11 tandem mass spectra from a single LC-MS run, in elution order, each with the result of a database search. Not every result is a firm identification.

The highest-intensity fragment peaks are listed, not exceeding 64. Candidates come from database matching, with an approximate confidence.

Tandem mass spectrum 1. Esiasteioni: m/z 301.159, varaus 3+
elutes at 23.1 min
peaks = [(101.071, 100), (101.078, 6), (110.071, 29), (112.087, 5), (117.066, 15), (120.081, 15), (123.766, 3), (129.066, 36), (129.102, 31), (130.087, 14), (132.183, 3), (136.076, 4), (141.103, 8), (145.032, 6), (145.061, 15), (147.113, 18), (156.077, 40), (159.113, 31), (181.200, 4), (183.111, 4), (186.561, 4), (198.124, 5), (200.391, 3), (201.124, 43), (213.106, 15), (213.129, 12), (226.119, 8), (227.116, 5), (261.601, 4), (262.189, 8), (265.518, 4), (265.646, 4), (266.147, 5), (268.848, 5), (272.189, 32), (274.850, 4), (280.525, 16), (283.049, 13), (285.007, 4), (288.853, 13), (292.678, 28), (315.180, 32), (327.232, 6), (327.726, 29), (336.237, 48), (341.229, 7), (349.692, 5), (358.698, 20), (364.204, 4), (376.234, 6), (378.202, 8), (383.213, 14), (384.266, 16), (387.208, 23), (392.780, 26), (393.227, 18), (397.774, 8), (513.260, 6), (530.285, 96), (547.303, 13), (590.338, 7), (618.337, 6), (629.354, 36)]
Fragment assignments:
  101.071 a2
  110.071 imm(H)
  112.087 imm(R-NH3)
  117.066 GS-CO internal
  120.081 imm(F)
  129.066 b2
  145.061 GS internal
  156.077 y1
  227.116 y2
  265.646 y4++
  315.180 y5++
  349.692 y6-H2O++
  358.698 y6++
  378.202 y7-H2O++
  383.213 y3
  387.208 y7++
  513.260 y4-NH3
  530.285 y4
  629.354 y5
Top candidate: GAGSVFRAH (0.99)
Theoretical neutral mass: 900.4566 Da | Intensity explained: 48%

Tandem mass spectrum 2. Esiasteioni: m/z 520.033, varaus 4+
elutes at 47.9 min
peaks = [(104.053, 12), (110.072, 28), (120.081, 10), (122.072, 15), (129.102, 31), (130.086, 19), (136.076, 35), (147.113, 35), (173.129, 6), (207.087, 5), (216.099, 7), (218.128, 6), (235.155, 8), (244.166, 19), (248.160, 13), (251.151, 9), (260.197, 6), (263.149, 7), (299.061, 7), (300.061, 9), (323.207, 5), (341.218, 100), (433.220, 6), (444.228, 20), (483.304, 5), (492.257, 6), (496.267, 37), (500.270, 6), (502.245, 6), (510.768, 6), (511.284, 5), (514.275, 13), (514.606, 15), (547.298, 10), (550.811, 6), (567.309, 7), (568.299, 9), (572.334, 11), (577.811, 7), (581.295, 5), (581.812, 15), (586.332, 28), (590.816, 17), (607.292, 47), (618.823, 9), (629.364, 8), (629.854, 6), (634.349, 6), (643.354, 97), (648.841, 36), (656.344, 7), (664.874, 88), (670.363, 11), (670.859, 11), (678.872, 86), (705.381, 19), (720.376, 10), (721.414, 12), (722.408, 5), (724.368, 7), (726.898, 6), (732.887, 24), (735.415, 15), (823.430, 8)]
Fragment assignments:
  129.102 y1-H2O
  130.086 y1-NH3
  136.076 imm(Y)
  147.113 y1
  244.166 y2
  323.207 y3-H2O
  341.218 y3
  444.228 y4
  483.304 b5
  550.811 b11++
  586.332 b12++
  607.292 y5
  634.349 b13-H2O++
  643.354 b13++
  670.363 b14-NH3++
  670.859 b14-NH3++ M+1
  678.872 b14++
  720.376 y6
  726.898 b15-NH3++
  735.415 b15++
Top candidate: ARAALTSARTTANAIYCPPK at M+1 (0.99)
Theoretical neutral mass: 2075.0946 Da | Intensity explained: 52%

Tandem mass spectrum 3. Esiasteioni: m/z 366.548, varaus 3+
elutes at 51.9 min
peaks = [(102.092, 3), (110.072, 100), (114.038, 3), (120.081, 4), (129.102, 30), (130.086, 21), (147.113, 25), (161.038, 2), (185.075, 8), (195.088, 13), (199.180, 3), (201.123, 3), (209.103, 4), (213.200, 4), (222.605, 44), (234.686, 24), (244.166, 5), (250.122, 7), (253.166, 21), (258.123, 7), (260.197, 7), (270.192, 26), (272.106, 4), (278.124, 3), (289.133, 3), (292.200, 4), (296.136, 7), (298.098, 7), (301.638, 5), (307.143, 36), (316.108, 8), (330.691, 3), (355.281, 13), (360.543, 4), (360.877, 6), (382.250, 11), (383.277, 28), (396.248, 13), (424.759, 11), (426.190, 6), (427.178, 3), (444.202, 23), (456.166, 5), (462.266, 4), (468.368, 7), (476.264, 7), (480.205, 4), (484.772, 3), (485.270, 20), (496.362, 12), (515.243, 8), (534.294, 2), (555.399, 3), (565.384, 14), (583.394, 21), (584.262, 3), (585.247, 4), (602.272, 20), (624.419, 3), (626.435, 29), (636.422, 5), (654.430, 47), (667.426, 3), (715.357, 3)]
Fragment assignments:
  110.072 imm(H)
  129.102 y1-H2O
  130.086 y1-NH3
  147.113 y1
  161.038 GC internal
  195.088 HG internal
  201.123 IS internal
  209.103 AH internal
  222.605 y4++
  250.122 y2
  253.166 b2-NH3
  258.123 y5++
  270.192 b2
  278.124 SAH-H2O internal
  289.133 y3-H2O
  292.200 b5++
  296.136 SAH internal
  298.098 HGC internal
  301.638 y6++
  307.143 y3
  355.281 a3
  360.543 precursor-H2O+++
  383.277 b3
  396.248 b7++
  424.759 b8++
  426.190 y4-H2O
  427.178 y4-NH3
  444.202 y4
  468.368 a4
  476.264 b9++
  496.362 b4
  515.243 y5
  555.399 a5
  565.384 b5-H2O
  583.394 b5
  584.262 y6-H2O
  585.247 y6-NH3
  602.272 y6
  626.435 a6
  636.422 b6-H2O
  654.430 b6
  715.357 y7
Top candidate: LRIISAHGCK (0.99)
Theoretical neutral mass: 1096.6175 Da | Intensity explained: 83%

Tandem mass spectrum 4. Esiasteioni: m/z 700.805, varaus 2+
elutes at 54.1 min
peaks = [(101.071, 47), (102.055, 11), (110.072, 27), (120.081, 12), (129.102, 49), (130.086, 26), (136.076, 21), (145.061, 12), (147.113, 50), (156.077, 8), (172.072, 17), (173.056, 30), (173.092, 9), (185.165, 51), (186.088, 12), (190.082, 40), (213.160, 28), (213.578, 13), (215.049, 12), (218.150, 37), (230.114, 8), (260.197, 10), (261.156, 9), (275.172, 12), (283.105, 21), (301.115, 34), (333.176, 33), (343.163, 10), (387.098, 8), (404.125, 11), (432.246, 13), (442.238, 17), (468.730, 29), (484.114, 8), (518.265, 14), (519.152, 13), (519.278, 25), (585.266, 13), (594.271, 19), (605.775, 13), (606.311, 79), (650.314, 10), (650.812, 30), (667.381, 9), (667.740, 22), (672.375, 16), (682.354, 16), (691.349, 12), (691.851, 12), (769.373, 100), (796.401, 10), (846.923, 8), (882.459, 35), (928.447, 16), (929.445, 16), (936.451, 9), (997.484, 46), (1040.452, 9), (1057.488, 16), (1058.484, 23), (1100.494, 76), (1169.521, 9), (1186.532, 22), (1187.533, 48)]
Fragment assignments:
  101.071 imm(Q)
  129.102 y1-H2O
  130.086 y1-NH3
  136.076 imm(Y)
  145.061 a2
  147.113 y1
  173.056 b2
  186.088 GQ internal
  218.150 y2
  283.105 b3-H2O
  301.115 b3
  333.176 y3
  387.098 b4-NH3
  404.125 b4
  432.246 y4
  519.152 b5
  519.278 y5
  605.775 y11-H2O++
  606.311 y6
  769.373 y7
  882.459 y8
  997.484 y9
  1100.494 y10
Top candidate: N[Deamidated]GQCDLYSSVDAK (0.95)
Theoretical neutral mass: 1399.5926 Da | Intensity explained: 53%

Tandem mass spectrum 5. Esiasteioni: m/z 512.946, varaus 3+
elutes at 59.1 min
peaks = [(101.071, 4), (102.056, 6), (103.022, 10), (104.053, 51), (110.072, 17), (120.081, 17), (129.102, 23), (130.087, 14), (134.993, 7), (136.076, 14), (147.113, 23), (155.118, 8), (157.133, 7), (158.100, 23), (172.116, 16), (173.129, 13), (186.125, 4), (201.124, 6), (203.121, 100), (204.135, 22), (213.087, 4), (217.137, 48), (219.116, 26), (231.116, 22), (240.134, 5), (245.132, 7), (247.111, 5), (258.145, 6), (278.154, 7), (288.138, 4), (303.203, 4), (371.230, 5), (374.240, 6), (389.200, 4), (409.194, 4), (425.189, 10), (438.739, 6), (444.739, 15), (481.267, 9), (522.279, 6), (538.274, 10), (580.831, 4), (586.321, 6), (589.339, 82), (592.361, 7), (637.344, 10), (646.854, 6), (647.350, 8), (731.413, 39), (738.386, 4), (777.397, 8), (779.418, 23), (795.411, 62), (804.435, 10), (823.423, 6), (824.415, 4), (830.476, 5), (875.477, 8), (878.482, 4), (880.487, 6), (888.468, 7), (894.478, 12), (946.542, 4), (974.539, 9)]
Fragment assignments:
  104.053 imm(M)
  129.102 y1-H2O
  130.087 y1-NH3
  147.113 y1
  186.125 y2-H2O
  204.135 y2
  217.137 a2
  245.132 b2
  303.203 y3
  374.240 y4
  580.831 y12-NH3++
  586.321 y6
  589.339 y12++
  592.361 PPRAAV internal
  646.854 y13++
  647.350 y13++ M+1
Top candidate: MIDPPRAAVPDAVGK (0.99)
Theoretical neutral mass: 1535.8130 Da | Intensity explained: 34%

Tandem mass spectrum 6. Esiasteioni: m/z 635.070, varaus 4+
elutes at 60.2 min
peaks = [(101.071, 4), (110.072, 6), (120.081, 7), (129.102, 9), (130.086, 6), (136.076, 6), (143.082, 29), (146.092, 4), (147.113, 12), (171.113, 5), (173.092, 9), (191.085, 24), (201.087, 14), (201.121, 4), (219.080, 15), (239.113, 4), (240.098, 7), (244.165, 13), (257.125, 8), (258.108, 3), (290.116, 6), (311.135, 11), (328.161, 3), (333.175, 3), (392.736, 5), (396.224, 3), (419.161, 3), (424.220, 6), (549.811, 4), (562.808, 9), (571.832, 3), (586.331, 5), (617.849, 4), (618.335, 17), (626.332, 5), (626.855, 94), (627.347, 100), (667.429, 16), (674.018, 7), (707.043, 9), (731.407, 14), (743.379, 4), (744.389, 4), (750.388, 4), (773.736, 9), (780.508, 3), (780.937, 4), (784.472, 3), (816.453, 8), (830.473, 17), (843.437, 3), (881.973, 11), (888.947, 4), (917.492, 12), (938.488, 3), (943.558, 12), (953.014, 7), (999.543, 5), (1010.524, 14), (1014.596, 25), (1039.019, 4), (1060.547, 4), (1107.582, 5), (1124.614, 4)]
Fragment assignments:
  110.072 imm(H)
  129.102 y1-H2O
  130.086 y1-NH3
  147.113 y1
  191.085 a2
  219.080 b2
  244.165 y2
  258.108 DAA internal
  290.116 b3
  392.736 y7++
  419.161 b4
  674.018 y19+++
  707.043 y20+++
  773.736 y22+++
  780.937 y14++
  784.472 y7
  816.453 y15++
  881.973 y16++
  917.492 y17++
  953.014 y18++
  1010.524 y19++
Top candidate: SMAEVDAAMAARPHSIDGRVVEPK (0.99)
Theoretical neutral mass: 2536.2526 Da | Intensity explained: 27%

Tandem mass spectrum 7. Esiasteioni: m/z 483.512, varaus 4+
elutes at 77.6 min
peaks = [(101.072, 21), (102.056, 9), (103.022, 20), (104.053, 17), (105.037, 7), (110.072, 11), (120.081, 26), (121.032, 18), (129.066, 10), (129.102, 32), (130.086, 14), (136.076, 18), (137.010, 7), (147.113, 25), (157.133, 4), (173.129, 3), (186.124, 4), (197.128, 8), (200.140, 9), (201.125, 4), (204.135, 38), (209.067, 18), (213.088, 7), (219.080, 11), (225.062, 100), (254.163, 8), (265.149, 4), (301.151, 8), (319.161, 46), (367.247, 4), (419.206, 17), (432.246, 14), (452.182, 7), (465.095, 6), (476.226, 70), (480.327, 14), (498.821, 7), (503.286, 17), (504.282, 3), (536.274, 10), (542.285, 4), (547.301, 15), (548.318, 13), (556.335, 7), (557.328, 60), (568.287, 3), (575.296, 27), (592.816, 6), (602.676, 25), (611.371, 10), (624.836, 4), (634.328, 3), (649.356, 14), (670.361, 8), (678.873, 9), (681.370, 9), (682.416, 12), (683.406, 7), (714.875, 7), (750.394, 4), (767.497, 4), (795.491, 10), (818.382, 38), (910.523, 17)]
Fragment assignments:
  101.072 imm(Q)
  104.053 imm(M)
  120.081 imm(F)
  129.102 y1-H2O
  130.086 y1-NH3
  147.113 y1
  186.124 y2-H2O
  204.135 y2
  213.088 DP internal
  254.163 PR internal
  301.151 y3-H2O
  319.161 y3
  367.247 PRI internal
  419.206 b3
  432.246 y4
  476.226 b4
  480.327 PRIL internal
  503.286 y5
  536.274 b9++
  547.301 a5
  557.328 y10++
  575.296 b5
  592.816 b10++
  611.371 PRILM internal
  634.328 y6
  649.356 b11++
  670.361 y12-NH3++
  678.873 y12++
  714.875 b12++
  750.394 b13++
  818.382 b7
Top candidate: RFDGVQDPRILMAIN[Deamidated]GK (0.99)
Theoretical neutral mass: 1930.0095 Da | Intensity explained: 60%

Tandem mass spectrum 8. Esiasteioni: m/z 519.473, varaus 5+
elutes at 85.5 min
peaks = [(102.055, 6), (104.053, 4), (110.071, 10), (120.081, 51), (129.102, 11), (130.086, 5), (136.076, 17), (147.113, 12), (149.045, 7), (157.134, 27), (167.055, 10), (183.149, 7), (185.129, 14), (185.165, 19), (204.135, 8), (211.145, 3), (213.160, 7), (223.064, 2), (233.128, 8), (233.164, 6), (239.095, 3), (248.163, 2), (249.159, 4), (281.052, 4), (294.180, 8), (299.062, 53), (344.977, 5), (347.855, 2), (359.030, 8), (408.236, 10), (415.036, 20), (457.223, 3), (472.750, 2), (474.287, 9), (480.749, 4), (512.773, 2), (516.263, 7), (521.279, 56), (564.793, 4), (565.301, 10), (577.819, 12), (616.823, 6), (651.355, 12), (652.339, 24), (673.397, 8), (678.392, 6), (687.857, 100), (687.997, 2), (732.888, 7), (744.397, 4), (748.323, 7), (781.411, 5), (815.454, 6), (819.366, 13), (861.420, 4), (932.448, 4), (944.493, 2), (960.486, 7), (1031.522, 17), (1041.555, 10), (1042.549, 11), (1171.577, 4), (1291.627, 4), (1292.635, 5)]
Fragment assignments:
  102.055 imm(E)
  104.053 imm(M)
  110.071 imm(H)
  120.081 imm(F)
  129.102 y1-H2O
  130.086 y1-NH3
  136.076 imm(Y)
  147.113 y1
  183.149 LP-CO internal
  185.165 a2
  211.145 LP internal
  213.160 b2
  347.855 y8+++
  408.236 y6++
  472.750 y7++
  480.749 b8++
  512.773 y8-NH3++
  516.263 b9++
  521.279 y8++
  564.793 b10++
  565.301 y4
  577.819 y9++
  651.355 y10++
  678.392 y5
  732.888 y11++
  781.411 y12++
  815.454 y6
  944.493 y7
  960.486 b8
  1031.522 b9
  1041.555 y8
  1042.549 y8 M+1
  1291.627 b11
  1292.635 b11 M+1
Top candidate: VIETRTMEAPYFLPEHIFRDK at M+1 (0.99)
Theoretical neutral mass: 2591.3206 Da | Intensity explained: 48%

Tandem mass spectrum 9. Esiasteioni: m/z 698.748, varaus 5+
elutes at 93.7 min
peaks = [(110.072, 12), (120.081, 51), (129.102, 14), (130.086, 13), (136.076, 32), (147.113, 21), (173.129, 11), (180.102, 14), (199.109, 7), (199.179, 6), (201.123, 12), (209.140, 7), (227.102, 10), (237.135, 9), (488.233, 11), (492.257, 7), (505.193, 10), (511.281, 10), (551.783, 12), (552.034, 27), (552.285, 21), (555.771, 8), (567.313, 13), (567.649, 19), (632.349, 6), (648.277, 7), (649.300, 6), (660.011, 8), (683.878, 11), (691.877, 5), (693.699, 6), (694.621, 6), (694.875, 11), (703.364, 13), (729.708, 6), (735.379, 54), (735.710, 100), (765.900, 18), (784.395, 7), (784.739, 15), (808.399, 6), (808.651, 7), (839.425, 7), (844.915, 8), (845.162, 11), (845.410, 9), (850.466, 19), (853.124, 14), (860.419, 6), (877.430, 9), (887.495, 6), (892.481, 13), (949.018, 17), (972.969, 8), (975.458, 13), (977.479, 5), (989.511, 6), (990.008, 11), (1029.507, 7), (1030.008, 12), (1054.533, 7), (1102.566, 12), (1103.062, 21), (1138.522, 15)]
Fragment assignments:
  110.072 imm(H)
  120.081 imm(F)
  129.102 y1-H2O
  130.086 y1-NH3
  136.076 imm(Y)
  147.113 y1
  488.233 b8++
  505.193 PEYD internal
  567.313 y15+++
  567.649 y15+++ M+1
  648.277 b5
  660.011 y17+++
  735.379 y19+++
  735.710 y19+++ M+1
  784.395 y20+++
  850.466 y15++
  975.458 b8
  989.511 y17++
  990.008 y17++ M+1
  1102.566 y19++
  1103.062 y19++ M+1
  1138.522 b9
Top candidate: IM[Oxidation]YSHLVDYFPEYDGPQRDAQAAREFILK at M+1 (0.70); alternatively IMYSH[Oxidation]LVDYFPEYDGPQRDAQAAREFILK at M+1 (0.20)
These differ only in where the modification sits.

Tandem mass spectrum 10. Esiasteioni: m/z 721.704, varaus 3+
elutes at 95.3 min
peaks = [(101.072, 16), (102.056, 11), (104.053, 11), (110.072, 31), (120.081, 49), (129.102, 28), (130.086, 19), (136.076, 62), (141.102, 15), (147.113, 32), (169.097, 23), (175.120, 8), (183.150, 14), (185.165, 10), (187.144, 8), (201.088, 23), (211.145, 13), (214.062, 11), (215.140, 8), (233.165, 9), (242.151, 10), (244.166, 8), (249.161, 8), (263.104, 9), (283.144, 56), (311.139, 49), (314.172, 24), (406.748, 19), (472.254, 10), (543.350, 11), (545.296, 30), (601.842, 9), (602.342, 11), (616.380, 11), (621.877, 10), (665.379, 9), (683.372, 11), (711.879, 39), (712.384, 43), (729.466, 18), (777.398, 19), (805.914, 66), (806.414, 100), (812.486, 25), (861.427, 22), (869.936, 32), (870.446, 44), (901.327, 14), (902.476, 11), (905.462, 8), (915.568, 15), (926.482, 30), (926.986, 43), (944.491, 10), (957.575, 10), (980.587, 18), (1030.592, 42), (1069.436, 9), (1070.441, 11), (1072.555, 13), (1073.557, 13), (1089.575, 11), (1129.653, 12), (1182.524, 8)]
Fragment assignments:
  101.072 imm(Q)
  104.053 imm(M)
  120.081 imm(F)
  136.076 imm(Y)
  175.120 y1
  283.144 a2
  311.139 b2
  545.296 y10++
  601.842 y11++
  602.342 y11++ M+1
  616.380 y5
  683.372 y12++
  711.879 y13++
  712.384 y13++ M+1
  777.398 y14++
  805.914 y15++
  806.414 y15++ M+1
  861.427 y16-NH3++
  869.936 y16++
  926.482 y17++
  926.986 y17++ M+1
  1072.555 y10-NH3
  1073.557 y10-NH3 M+1
  1089.575 y10
Top candidate: YFLQGMGYIPSASMTRLAR at M+1 (0.99)
Theoretical neutral mass: 2161.0813 Da | Intensity explained: 55%

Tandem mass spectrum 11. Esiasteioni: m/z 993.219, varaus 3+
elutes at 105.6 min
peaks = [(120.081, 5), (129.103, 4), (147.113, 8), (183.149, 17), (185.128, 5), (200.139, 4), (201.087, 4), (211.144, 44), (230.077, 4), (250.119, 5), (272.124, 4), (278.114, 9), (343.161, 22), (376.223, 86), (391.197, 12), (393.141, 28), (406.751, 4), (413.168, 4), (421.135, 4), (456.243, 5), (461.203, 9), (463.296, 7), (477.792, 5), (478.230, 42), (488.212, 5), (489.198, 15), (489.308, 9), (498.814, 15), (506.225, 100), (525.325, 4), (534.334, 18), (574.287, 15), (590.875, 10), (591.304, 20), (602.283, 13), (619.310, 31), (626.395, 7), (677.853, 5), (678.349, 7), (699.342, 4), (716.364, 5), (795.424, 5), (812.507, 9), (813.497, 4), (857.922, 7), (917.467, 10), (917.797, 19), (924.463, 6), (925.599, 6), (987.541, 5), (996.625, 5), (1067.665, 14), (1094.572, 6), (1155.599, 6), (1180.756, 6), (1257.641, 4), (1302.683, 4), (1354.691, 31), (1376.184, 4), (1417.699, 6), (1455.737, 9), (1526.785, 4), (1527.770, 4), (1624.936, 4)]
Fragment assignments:
  120.081 b2-NH3++
  129.103 y1-H2O
  147.113 y1
  272.124 AEA internal
  343.161 AEAA internal
  406.751 b8++
  463.296 b9++
  498.814 b10++
  525.325 b11-H2O++
  534.334 b11++
  590.875 b12++
  626.395 b13++
  677.853 y12++
  678.349 y12++ M+1
  795.424 y7
  812.507 b8
  924.463 y8
  925.599 b9
  987.541 precursor-NH3+++
  996.625 b10
  1067.665 b11
  1094.572 y10
  1180.756 b12
  1257.641 y11
  1302.683 y26-NH3++
  1354.691 y12
  1455.737 y13
  1526.785 y14
Top candidate: VRTISALAIAALAEAATPYGIESFDSVLK (0.99)
Theoretical neutral mass: 2976.6172 Da | Intensity explained: 29%

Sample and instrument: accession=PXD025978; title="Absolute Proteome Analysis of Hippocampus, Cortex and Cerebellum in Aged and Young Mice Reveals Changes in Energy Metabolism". Species: Mus musculus. Experimental condition: strain: C57BL/10J; extract: SDS lysate, MED FASP LysC and trypsin digest. Peptides were generated by digestion with trypsin. Note that the data were acquired on Q Exactive HF with HCD fragmentation.